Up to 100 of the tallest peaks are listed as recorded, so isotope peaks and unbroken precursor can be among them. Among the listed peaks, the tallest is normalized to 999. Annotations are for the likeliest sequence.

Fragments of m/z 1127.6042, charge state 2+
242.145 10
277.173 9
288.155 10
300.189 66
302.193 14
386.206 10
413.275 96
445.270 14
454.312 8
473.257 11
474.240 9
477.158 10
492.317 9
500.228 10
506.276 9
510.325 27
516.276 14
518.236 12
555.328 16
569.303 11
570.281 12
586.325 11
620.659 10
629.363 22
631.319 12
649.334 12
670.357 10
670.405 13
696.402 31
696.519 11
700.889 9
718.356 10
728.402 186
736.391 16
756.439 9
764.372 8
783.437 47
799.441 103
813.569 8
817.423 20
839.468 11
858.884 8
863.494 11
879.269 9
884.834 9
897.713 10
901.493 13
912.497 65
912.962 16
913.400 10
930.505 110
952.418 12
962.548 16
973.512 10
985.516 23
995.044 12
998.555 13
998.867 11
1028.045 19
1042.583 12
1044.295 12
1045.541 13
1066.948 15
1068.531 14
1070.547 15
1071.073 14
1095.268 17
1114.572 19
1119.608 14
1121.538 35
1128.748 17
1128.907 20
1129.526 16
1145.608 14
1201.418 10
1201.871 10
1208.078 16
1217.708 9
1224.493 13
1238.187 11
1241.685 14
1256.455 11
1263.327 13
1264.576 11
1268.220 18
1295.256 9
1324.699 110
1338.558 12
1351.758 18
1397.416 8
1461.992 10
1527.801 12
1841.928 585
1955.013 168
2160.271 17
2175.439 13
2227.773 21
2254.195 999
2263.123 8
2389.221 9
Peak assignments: 728.402 [y6], 799.441 [y7], 985.516 [y8], 1114.572 [y9], 1324.699 [y11], 736.391 [y12^2+], 1841.928 [y15], 1955.013 [y16], 300.189 [b3], 413.275 [b4], 510.325 [b5], 696.402 [b6], 783.437 [b7], 930.505 [b8], 912.962 [y15-17^2+], 492.317 [b5-18], 912.497 [b8-18], 2254.195 [parent], 518.236 [int. PWSF]
Match: SLVLPWSFPLEWAPQNLTR (confidence 0.99)
Formula: C108H160N26O27 | Precursor error: -0.3 ppm | Bonds covered: 10 of 18 | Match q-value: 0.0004 | Source protein: Torsin-1A-interacting protein 2, isoform IFRG15 (Tor1aip2, Q9ER81) | Residues: 61-79 | Measured neutral mass: 2253.194 Da | Stretches of unproven order: S1-V3, P9-L10, P14-R19

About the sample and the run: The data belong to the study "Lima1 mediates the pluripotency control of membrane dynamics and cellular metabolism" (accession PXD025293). Source species: Mus musculus. Proteolytic enzyme: trypsin. Recorded on timsTOF Pro. Note that fragments of known charge are reported as if singly charged.